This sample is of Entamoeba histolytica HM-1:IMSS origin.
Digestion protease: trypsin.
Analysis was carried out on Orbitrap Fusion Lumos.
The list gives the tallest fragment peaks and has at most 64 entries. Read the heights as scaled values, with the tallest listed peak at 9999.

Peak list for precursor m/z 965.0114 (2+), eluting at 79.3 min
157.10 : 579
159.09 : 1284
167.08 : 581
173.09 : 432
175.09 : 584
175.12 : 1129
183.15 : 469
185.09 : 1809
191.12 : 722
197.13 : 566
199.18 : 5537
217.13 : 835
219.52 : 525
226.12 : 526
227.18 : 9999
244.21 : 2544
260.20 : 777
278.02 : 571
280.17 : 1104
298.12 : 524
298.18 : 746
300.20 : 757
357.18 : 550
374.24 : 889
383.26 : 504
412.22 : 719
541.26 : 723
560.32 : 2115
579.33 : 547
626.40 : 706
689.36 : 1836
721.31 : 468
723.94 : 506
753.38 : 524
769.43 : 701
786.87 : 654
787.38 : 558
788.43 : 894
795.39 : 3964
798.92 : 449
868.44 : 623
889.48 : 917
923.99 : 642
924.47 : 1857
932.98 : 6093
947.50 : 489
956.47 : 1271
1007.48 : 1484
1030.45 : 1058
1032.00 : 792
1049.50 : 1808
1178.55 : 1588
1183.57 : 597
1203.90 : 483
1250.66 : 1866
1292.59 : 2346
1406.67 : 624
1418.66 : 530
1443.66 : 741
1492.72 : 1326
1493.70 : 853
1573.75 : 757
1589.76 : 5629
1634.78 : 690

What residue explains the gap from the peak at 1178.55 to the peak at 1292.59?
The residue mass of asparagine (N) is 114.04, which matches the gap of 114.04.

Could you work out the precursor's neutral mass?
Using (m/z − 1.00728) × 2, the mass is 1928.008 Da.

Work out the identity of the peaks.
227.18 [b2]; 1589.76 [y13]; 199.18 [a2]; 795.39 [y13(2+)]; 1292.59 [y10]; 560.32 [y4]; 689.36 [y5]; 185.09 [internal-PS]; 1049.50 [y8]; 1178.55 [y9]; 1492.72 [y12]; 159.09 [Imm-W]; 280.17 [internal-IPS-H2O]; 889.48 [y7]; 788.43 [y6]; 374.24 [y3]; 260.20 [y2]; 298.18 [internal-IPS]; 541.26 [internal-PSINE]; 412.22 [internal-PSIN]; 786.87 [y13-NH3(2+)]; 167.08 [internal-PS-H2O]; 157.10 [internal-PS-CO]; 357.18 [internal-INE]

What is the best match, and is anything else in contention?
ILIPSINEC[Carbamidomethyl]TVEWNIK
Certainty: 99%
Also possible: none

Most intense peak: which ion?
m/z 227.18 is assigned as b2, that is, the first 2 residues (IL), charge 1+.

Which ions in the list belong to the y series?
y2, y3, y4, y5, y6, y7, y8, y9, y10, y12 and y13.

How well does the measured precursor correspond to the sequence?
From the calculated m/z, 965.0111, an error of +0.3 ppm follows.